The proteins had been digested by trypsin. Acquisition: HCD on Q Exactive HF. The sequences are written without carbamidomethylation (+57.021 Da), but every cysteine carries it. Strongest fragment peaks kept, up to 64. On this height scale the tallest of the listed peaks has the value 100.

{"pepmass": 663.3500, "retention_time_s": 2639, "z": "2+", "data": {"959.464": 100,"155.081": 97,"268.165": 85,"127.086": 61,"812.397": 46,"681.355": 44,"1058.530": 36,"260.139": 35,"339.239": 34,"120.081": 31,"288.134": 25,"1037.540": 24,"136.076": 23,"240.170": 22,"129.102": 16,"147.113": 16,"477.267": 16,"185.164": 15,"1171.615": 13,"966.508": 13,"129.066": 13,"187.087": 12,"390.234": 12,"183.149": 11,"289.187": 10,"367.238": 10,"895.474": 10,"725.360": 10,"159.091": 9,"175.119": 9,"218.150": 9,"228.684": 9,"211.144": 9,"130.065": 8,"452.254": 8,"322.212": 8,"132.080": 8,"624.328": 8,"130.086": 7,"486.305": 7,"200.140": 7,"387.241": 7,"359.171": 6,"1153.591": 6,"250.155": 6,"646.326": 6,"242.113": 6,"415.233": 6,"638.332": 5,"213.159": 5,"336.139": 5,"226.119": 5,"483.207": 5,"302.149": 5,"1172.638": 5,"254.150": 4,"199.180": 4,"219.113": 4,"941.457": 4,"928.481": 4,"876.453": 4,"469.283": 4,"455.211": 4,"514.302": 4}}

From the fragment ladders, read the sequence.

The precursor is at m/z 663.3500, its charge is 2+, and its neutral mass is 1324.685 Da.

y series, C-terminal end first, starting from the mass of water plus a proton (19.018):
y1 147.113: +128.095 = K
y2 218.150: +71.037 = A
y3 289.187: +71.037 = A
y4 390.234: +101.047 = T
y5 477.267: +87.033 = S
y7 681.355: +204.088 = a mass that would fit F + G
y8 812.397: +131.042 = M
y9 959.464: +147.067 = F
y10 1058.530: +99.066 = V
y11 1171.615: +113.085 = L/I
From the last y ion to the intact peptide (MH+): 154.08 = a mass that would fit G + P

b series | from N-terminus | start H+ (1.007):
b2 155.081: +154.074 = a mass that would fit G + P
b3 268.165: +113.084 = L/I
b5 514.302: +246.137 = a mass that would fit F + V

Reading, N- to C-terminus: [gap 154.074]LVFM[gap 204.088]STAAK (unresolved stretches are given as masses). Any L could be I.

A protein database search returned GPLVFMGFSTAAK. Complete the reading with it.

GP weighs 154.074, for the gap of 154.074.
GF weighs 204.090, for the gap of 204.088.
Its calculated mass is 1324.685 Da, and the precursor gives 1324.685.

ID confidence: secure, 99%
Peak labels:
  147.113 y1
  218.150 y2
  289.187 y3
  390.234 y4
  477.267 y5
  681.355 y7
  812.397 y8
  959.464 y9
  1058.530 y10
  1171.615 y11
  155.081 b2
  268.165 b3
  514.302 b5
  129.102 y1-H2O
  130.086 y1-NH3
  200.140 y2-H2O
  941.457 y9-H2O
  250.155 b3-H2O
  127.086 a2
  240.170 a3
  486.305 a5
  183.149 PL-CO internal
  185.164 LV-CO internal
  211.144 PL internal
  213.159 LV internal
  336.139 FMG internal
  483.207 FMGF internal
  120.081 F immonium